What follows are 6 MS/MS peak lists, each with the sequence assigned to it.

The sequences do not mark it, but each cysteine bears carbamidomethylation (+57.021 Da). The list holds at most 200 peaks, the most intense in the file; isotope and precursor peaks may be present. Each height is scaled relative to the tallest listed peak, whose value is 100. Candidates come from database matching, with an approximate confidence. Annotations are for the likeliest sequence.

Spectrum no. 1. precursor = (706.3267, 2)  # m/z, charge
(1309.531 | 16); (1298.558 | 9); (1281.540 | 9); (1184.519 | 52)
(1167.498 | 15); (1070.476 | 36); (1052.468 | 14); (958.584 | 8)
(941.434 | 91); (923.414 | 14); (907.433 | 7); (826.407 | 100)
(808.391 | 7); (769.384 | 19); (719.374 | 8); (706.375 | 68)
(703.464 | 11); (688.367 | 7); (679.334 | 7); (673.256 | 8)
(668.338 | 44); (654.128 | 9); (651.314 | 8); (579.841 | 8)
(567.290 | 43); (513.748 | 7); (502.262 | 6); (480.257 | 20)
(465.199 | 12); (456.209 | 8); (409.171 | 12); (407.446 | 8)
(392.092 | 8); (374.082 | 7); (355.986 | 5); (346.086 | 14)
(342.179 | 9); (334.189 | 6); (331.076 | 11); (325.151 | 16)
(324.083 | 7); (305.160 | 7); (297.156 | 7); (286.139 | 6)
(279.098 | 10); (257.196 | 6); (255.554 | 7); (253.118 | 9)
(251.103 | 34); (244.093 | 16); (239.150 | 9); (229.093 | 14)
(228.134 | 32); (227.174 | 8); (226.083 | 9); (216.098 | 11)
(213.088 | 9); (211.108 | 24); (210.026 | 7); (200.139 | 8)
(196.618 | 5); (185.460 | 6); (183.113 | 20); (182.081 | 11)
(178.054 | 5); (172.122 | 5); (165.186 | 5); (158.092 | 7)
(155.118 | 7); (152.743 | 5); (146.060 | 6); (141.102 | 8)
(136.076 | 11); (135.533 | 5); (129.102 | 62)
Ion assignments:
y4	480.257
y5 +S	567.290
y6 +T	668.338
y7 +T	769.384
y8 +G	826.407
y9 +D	941.434
y10 +E	1070.476
y11 +N	1184.519
y12 +N	1298.558
b2 +LN	228.134
b3 +N	342.179
y2-NH3	305.160
y6-NH3	651.314
y8-H2O	808.391
y9-H2O	923.414
y10-H2O	1052.468
y11-NH3	1167.498
y12-NH3	1281.540
b2-NH3	211.108
b3-NH3	325.151
a2	200.139
int(NE-CO)	216.098
int(NE-H2O)	226.083
int(NN)	229.093
int(NE)	244.093
Proposed peptide: LNNEDGTTSGTRF
ID confidence: 0.99
Other contenders: none close

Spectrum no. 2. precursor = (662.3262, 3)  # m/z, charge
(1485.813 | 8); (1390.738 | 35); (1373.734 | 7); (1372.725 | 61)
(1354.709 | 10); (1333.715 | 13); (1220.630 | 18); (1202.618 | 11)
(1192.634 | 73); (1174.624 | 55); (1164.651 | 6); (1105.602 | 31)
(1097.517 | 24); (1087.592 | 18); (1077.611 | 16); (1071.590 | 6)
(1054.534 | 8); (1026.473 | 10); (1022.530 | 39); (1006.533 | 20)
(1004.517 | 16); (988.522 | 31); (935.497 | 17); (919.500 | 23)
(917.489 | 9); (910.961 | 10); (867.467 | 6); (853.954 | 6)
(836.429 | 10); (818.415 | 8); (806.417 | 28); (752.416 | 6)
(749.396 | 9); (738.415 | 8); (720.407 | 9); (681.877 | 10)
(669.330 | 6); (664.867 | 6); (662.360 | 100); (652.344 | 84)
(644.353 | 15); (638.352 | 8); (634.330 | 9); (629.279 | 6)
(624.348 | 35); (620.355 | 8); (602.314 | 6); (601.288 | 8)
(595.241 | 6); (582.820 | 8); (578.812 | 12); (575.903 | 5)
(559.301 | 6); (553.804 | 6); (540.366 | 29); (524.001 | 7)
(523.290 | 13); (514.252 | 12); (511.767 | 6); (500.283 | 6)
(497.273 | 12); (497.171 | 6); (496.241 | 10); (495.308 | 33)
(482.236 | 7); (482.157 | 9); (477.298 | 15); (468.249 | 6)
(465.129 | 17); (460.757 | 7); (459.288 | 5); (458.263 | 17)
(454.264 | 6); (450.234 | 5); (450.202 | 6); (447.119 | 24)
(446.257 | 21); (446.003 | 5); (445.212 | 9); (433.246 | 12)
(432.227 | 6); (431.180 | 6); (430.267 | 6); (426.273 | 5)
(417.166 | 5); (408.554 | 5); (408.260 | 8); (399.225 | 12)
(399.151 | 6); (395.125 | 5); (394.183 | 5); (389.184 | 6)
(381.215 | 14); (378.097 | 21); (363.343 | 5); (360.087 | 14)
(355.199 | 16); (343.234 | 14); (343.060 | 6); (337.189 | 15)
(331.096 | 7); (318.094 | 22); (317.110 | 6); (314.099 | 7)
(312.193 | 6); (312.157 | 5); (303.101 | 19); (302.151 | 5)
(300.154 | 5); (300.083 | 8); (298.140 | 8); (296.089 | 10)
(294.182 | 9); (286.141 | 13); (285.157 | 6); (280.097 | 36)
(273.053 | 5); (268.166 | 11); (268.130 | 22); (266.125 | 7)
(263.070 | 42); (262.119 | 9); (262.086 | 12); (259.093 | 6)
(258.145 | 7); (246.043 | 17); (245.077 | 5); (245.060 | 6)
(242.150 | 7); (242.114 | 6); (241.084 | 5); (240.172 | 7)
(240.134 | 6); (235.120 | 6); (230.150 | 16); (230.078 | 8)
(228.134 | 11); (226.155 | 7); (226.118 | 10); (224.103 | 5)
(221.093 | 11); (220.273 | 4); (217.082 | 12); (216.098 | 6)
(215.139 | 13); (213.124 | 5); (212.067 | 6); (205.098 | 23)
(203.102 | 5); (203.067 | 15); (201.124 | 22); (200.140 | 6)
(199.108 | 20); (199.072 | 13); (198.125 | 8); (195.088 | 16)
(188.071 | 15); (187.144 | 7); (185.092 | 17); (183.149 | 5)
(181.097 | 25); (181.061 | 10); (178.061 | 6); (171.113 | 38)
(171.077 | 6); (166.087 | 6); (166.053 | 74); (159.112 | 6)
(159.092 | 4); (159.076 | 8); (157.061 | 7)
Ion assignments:
y1 +M(+15.99)	166.053
y2 +N	280.097
y3 +D	395.125
y4 +S	482.157
y5 +L	595.241
b2 +GI	171.113
b3 +S	258.145
b6 +KEH	652.344
b7 +P	749.396
b8 +G	806.417
b9 +L	919.500
b10 +S	1006.533
b11 +V	1105.602
b12 +S	1192.634
b14 +PT	1390.738
b15++ +L	752.416
y2-CH4SO	216.098
y2-H2O	262.086
y2-NH3	263.070
y3-NH3	378.097
y4-NH3	465.129
b3-H2O	240.134
b5-H2O	497.273
b6-H2O	634.330
b10-H2O	988.522
b11-H2O	1087.592
b12-H2O	1174.624
b14-H2O	1372.725
b15-H2O	1485.813
a3	230.150
a6	624.348
a11	1077.611
int(PT-H2O)	181.097
int(SP)	185.092
int(TL-CO)	187.144
int(PT)	199.108
int(IS)	201.124
int(SD)	203.067
int(TL)	215.139
int(DN)	230.078
int(HP)	235.120
int(SPT-H2O)	268.130
int(PGL)	268.166
int(SPT)	286.141
int(PTL-H2O)	294.182
int(PTL)	312.193
int(SDN)	317.110
int(PGLS)	355.199
int(SPTL)	399.225
int(PGLSV)	454.264
int(ISKE)	458.263
int(SKEH)	482.236
int(PTLSD)	514.252
b14-H2O isotope	1373.734
Proposed peptide: GISKEHPGLSVSPTLSDNM(+15.99)
ID confidence: 0.99
Other contenders: none close

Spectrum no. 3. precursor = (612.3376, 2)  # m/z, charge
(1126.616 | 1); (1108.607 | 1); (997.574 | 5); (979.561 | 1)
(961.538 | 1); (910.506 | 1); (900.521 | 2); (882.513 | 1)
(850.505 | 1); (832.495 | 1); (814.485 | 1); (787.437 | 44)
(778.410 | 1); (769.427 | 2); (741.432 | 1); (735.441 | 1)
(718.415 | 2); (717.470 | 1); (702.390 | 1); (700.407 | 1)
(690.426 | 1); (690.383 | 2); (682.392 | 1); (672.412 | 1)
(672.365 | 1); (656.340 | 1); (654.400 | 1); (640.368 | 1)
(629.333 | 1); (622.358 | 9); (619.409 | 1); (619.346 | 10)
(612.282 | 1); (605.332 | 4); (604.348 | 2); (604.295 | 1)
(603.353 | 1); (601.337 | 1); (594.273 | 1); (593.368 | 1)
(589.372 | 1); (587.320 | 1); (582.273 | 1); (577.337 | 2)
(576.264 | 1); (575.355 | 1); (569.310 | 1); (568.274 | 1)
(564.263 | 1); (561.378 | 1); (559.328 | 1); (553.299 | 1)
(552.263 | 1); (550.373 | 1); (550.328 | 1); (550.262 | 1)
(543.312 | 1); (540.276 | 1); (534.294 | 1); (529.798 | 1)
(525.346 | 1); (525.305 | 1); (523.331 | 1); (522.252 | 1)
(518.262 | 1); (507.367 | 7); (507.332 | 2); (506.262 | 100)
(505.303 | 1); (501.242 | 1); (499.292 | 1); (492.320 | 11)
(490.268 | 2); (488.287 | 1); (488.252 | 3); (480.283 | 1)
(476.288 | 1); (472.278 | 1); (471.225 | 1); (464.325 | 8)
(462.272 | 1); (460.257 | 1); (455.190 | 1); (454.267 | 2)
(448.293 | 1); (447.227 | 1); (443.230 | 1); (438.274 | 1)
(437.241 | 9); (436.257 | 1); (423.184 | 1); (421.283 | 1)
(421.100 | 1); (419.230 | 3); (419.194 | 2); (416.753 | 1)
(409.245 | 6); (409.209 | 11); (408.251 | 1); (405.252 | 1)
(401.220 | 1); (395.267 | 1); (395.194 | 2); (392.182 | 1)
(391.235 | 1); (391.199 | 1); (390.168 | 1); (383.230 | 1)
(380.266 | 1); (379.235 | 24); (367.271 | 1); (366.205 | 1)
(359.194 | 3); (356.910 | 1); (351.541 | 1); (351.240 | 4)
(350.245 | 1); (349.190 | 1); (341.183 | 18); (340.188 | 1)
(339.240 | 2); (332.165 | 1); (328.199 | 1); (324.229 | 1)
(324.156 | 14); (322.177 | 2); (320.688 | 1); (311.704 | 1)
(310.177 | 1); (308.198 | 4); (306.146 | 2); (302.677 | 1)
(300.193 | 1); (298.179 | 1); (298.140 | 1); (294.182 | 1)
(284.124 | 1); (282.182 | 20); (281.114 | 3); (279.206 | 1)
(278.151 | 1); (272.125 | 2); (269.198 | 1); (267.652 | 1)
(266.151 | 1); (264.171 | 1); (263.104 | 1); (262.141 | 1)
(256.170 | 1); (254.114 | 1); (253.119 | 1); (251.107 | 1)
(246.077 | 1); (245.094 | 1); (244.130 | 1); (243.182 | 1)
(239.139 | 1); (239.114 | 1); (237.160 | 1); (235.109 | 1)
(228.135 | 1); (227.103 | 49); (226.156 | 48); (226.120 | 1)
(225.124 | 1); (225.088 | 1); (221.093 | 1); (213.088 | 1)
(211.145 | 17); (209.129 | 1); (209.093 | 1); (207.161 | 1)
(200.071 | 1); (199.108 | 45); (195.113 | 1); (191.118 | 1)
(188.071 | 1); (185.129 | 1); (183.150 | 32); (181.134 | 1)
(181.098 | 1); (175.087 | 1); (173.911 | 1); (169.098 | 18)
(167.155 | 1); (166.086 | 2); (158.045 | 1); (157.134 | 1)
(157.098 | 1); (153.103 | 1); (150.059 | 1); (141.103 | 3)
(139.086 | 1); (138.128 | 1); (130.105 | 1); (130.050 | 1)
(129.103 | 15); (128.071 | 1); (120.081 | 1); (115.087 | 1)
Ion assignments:
y1 +F	166.086
y2 +D	281.114
y3 +K	409.209
y4 +P	506.262
y5 +I	619.346
y5++	310.177
y6 +A	690.383
y7 +P	787.437
y8 +L	900.521
y9 +P	997.574
y9++	499.292
y10 +E	1126.616
b2 +PE	227.103
b3 +P	324.156
b4 +L	437.241
b5 +P	534.294
b6 +A	605.332
b7 +I	718.415
b10++ +PKD	529.798
y2-H2O	263.104
y3-H2O	391.199
y3-NH3	392.182
y4-H2O	488.252
y5-H2O	601.337
y7-H2O	769.427
y8-H2O	882.513
y9-H2O	979.561
y10-H2O	1108.607
b2-H2O	209.093
b3-H2O	306.146
b4-H2O	419.230
b6-H2O	587.320
b7-H2O	700.407
a2	199.108
a4	409.245
a6	577.337
int(PA-CO)	141.103
int(AI-CO)	157.134
int(PA)	169.098
int(PL-CO)	183.150
int(AI)	185.129
int(PL)	211.145
int(PK)	226.156
int(KD)	244.130
int(LPA)	282.182
int(PLP)	308.198
int(EPL-H2O)	322.177
int(IPK)	339.240
int(EPL)	340.188
int(PKD)	341.183
int(PLPA)	379.235
int(LPAI)	395.267
int(IPKD)	454.267
int(PLPAI)	492.320
int(PAIPK)	507.332
int(PLPAIP)	589.372
int(PAIPKD)	622.358
imm F	120.081
Proposed peptide: PEPLPAIPKDF
ID confidence: 0.99
Other contenders: none close

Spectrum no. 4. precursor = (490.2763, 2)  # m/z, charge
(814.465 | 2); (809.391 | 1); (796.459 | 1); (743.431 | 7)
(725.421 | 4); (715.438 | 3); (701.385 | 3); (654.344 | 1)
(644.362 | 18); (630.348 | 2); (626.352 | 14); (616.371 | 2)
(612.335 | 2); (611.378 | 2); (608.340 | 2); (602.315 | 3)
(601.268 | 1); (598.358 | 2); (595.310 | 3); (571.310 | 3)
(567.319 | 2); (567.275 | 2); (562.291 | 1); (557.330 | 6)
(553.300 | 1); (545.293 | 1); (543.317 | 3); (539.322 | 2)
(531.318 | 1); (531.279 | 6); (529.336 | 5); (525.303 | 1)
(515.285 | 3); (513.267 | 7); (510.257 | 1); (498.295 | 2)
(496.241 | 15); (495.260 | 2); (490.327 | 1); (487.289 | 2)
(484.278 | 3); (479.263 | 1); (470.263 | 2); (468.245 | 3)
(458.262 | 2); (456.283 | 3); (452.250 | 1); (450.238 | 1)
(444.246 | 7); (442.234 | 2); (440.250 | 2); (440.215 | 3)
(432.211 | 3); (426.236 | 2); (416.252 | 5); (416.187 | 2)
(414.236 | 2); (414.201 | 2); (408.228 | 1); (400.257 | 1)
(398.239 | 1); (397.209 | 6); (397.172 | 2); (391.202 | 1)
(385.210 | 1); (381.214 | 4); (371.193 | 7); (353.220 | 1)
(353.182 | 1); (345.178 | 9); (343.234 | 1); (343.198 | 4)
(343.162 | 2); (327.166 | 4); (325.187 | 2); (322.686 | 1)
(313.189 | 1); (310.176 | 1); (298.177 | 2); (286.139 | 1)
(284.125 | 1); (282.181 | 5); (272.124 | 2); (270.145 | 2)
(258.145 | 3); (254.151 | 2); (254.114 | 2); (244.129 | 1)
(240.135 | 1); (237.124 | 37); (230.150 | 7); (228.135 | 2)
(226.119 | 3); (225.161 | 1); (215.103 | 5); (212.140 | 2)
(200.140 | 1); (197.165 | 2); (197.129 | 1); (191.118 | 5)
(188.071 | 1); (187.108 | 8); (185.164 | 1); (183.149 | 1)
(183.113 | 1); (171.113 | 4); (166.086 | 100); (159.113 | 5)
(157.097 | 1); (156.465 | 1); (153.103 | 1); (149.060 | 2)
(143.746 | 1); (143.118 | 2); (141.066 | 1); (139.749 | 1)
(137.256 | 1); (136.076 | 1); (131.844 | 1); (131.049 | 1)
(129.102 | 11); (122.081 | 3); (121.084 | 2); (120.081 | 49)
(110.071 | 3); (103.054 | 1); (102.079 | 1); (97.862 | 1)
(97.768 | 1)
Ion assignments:
y1 +F	166.086
y2 +A	237.124
b2 +TK	230.150
b3 +D	345.178
b4 +V	444.246
b5 +L	557.330
b6 +S	644.362
b6++	322.686
b7 +V	743.431
b8 +A	814.465
b2-H2O	212.140
b3-H2O	327.166
b4-H2O	426.236
b5-H2O	539.322
b6-H2O	626.352
b7-H2O	725.421
b8-H2O	796.459
a4	416.252
a5	529.336
a6	616.371
a7	715.438
int(VA-CO)	143.118
int(SV-CO)	159.113
int(VA)	171.113
int(SV)	187.108
int(DV)	215.103
int(SVA-H2O)	240.135
int(KD)	244.129
int(SVA)	258.145
int(KDV)	343.198
int(KDVL)	456.283
imm F	120.081
imm F isotope	121.084
Proposed peptide: TKDVLSVAF
ID confidence: 0.99
Other contenders: none close

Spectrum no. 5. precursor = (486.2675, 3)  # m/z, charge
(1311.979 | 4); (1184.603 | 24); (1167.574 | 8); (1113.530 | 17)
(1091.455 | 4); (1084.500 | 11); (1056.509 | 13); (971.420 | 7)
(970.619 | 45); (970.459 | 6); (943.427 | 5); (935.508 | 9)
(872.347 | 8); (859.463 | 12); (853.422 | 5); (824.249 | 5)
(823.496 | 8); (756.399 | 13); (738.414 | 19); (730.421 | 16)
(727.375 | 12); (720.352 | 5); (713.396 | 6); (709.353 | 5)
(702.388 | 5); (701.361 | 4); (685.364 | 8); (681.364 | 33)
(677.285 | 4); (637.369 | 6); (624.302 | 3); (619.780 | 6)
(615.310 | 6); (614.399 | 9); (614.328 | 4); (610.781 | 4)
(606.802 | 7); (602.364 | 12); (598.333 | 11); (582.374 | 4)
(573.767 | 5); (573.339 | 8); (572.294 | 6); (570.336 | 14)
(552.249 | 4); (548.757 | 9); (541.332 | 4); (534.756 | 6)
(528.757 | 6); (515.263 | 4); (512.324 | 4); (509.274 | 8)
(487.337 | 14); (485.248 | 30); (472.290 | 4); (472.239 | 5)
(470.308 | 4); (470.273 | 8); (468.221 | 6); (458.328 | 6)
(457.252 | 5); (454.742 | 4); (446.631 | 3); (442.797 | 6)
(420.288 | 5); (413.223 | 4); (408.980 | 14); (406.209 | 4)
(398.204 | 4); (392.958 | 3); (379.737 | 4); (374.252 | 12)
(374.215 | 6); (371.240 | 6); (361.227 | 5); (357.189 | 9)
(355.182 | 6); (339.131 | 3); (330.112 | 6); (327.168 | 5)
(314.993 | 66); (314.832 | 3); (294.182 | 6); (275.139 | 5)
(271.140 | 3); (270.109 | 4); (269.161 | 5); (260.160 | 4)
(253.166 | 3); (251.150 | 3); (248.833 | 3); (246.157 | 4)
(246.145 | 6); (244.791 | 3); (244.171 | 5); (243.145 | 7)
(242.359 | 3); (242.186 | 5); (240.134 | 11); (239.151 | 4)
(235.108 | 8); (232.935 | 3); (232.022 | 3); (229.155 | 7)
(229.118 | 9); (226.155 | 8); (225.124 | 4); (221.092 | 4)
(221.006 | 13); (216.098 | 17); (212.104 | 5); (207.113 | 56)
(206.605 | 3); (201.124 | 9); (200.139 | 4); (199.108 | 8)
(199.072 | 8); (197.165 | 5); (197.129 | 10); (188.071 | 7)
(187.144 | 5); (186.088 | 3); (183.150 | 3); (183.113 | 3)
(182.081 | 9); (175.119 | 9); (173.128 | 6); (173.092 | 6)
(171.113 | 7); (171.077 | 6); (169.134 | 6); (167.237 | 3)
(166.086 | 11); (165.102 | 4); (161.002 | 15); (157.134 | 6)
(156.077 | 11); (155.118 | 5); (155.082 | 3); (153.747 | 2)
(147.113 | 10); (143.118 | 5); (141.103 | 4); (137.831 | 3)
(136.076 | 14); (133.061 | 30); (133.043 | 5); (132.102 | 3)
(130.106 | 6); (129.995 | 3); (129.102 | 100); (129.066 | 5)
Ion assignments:
y1 +R	175.119
y2 +A	246.157
y3 +K	374.252
y4++ +I	244.171
y5 +D	602.364
y6 +Q	730.421
y7 +E	859.463
b3 +RAE	357.189
b5 +QI	598.333
b6 +E	727.375
b8 +QD	970.459
y4-NH3	470.308
y6-NH3	713.396
b4-NH3	468.221
b6-H2O++	355.182
a5	570.336
Proposed peptide: RAEQIEQDIKAR
ID confidence: 0.90
Other contenders: none close

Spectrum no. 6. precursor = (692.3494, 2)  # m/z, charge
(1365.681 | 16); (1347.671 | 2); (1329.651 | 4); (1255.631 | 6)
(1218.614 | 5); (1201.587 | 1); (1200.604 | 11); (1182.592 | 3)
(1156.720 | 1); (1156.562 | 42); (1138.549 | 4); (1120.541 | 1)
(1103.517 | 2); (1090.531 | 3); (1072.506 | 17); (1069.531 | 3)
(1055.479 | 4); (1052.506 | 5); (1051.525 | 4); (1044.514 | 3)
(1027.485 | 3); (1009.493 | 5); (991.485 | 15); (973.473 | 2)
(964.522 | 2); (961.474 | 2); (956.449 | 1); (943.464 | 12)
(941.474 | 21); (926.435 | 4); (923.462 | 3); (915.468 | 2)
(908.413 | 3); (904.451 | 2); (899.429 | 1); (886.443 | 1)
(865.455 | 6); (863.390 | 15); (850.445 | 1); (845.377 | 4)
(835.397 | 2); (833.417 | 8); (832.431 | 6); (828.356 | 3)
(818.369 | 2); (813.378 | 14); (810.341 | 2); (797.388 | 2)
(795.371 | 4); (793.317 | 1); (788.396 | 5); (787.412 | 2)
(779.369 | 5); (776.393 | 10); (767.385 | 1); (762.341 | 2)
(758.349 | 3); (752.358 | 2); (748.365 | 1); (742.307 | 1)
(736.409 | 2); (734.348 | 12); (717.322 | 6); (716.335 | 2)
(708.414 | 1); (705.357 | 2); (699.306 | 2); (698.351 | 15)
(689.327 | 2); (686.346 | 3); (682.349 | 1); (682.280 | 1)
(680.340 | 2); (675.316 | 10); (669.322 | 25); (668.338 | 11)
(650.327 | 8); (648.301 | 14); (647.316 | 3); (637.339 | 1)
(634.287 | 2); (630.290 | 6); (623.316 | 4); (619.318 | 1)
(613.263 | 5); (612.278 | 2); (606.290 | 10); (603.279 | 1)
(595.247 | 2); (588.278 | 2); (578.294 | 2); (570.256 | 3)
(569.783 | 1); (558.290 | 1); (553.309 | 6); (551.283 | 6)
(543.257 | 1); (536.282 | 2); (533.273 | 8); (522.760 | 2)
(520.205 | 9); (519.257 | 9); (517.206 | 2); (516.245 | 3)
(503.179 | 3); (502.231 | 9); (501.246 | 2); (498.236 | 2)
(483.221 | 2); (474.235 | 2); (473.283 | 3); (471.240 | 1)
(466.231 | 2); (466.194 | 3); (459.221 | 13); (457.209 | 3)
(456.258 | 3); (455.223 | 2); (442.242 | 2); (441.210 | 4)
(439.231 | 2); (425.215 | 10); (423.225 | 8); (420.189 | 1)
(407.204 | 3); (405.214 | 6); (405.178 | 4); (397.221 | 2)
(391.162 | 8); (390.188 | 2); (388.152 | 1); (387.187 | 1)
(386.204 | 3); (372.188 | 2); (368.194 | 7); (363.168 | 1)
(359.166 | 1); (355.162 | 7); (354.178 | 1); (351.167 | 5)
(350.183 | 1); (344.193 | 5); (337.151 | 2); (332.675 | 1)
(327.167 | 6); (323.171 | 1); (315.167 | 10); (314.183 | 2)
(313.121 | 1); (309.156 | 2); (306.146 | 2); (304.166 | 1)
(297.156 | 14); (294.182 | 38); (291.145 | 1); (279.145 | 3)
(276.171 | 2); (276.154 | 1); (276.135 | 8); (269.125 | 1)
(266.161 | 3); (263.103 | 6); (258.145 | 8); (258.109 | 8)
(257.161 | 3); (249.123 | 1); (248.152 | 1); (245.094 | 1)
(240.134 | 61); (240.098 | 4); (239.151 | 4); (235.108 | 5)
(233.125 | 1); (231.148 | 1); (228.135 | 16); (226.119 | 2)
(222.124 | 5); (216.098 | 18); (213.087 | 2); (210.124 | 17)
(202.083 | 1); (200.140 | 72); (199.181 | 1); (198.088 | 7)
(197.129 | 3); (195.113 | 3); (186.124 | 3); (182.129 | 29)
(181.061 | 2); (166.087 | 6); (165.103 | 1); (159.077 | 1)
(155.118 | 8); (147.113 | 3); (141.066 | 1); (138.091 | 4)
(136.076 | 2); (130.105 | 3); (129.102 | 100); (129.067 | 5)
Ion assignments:
y1 +F	166.087
y2 +K	294.182
y3 +E	423.225
y4 +Q	551.283
y5 +F	698.351
y6 +D	813.378
y7 +K	941.474
y7++	471.240
y8 +Q	1069.531
y9 +S	1156.562
y10 +V	1255.631
b2 +QV	228.135
b3 +S	315.167
b6 +QKD	686.346
b7 +F	833.417
b8 +Q	961.474
b10 +EK	1218.614
y2-H2O	276.171
y3-H2O	405.214
y4-H2O	533.273
y5-H2O	680.340
y6-H2O	795.371
y7-H2O	923.462
y8-H2O	1051.525
y8-NH3	1052.506
y9-H2O	1138.549
y9-H2O++	569.783
y10-H2O++	619.318
b2-H2O	210.124
b3-H2O	297.156
b4-H2O	425.215
b5-H2O	553.309
b6-H2O	668.338
b6-NH3	669.322
b8-H2O	943.464
b9-H2O	1072.506
b10-H2O	1200.604
b10-NH3	1201.587
a2	200.140
int(SQ-H2O)	198.088
int(SQ)	216.098
int(DF-CO)	235.108
int(QE-H2O)	240.098
int(EK-H2O)	240.134
int(QK)	257.161
int(QE)	258.109
int(EK)	258.145
int(DF)	263.103
int(FQ)	276.135
int(SQK)	344.193
int(QEK-H2O)	368.194
int(QKD)	372.188
int(QEK)	386.204
int(DFQ)	391.162
int(FQE)	405.178
int(SQKD)	459.221
int(QKDF)	519.257
int(DFQE)	520.205
Proposed peptide: QVSQKDFQEKF
ID confidence: 0.99
Other contenders: none close

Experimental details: The sample under study is from Caenorhabditis elegans. The protein sample was treated with chymotrypsin for digestion.